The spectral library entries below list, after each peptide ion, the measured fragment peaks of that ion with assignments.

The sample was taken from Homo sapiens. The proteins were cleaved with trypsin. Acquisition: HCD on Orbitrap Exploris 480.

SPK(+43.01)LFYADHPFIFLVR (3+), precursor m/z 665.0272
110.071,39% = H immonium;
120.081,21% = F immonium;
127.086,18%;
129.102,11%;
130.065,11%;
136.075,64% = Y immonium;
144.113,12%;
147.113,9%;
157.097,26% = a2;
159.091,10%;
175.119,12% = y1;
185.092,14% = b2;
201.124,10%;
217.134,6% = int(PF-28);
235.144,52% = b4^2;
245.129,10% = int(PF);
249.159,14%;
261.159,8% = int(LF);
263.140,11%;
321.156,8%;
339.165,25% = b3-17;
356.192,19% = b3;
446.275,31% = y7^2;
469.275,8% = b4;
487.196,6% = int(YADH);
505.801,7%;
514.806,12% = y8^2;
534.340,15% = y4;
562.161,7%;
572.319,8% = y9^2;
589.330,6%;
589.667,8%;
607.837,9% = y10^2;
615.782,6%;
622.010,16%;
630.341,20%;
634.260,9%;
636.014,18% = y15^3;
644.347,6%;
647.425,17% = y5;
650.690,35%;
656.310,6%;
659.355,8% = precursor-17^3;
689.370,33% = y11^2;
709.229,11%;
747.351,6%;
754.403,6%;
762.902,77% = y12^2;
794.497,17% = y6;
817.453,7%;
819.441,57% = y13^2;
883.500,14%;
891.543,100% = y7;
896.492,15% = y14-17^2;
896.986,19% = y14-17^2 iso1;
904.991,8% = y14^2;
905.504,6%;
1028.602,11% = y8;
1029.621,7%;
1059.521,7%;
1067.487,64%;
1143.623,8% = y9;
1214.670,10% = y10;
1230.549,35%
Reliability: fairly high, 90%

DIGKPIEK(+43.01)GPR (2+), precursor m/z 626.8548
110.071,3%;
129.102,46%;
136.076,6%;
138.055,5%;
143.118,5%;
159.078,2%;
169.098,3%;
171.076,3%;
175.119,4% = y1;
186.124,67%;
187.145,3%;
201.124,16% = a2;
202.054,2%;
217.553,2%;
227.667,3%;
227.690,3%;
229.119,3% = b2;
232.141,3%;
258.109,7%;
296.108,3%;
299.141,4%;
309.193,3%;
329.193,4% = y3;
347.139,2%;
360.201,3%;
372.226,3%;
413.726,4%;
414.233,3% = b4;
420.241,8% = y7^2;
429.248,6%;
448.238,6%;
457.245,2%;
467.192,3%;
484.291,4% = y8^2;
491.299,7%;
500.294,5% = y4;
508.773,3%;
512.801,12% = y9^2;
533.274,6%;
542.274,49%;
547.836,5%;
569.343,8% = y10^2;
580.290,3%;
605.352,31%;
618.350,6% = precursor-17^2;
618.843,7%;
629.343,6% = y5;
658.291,3%;
694.329,4%;
742.428,4% = y6;
748.864,3%;
796.469,32%;
807.414,5%;
822.450,13% = y7-17;
826.441,19%;
839.269,3%;
839.474,100% = y7;
906.489,4%;
913.472,3%;
970.496,8%;
981.601,3%;
1024.590,8% = y9;
1034.539,7%;
1083.544,6%
Reliability: fairly high, 90%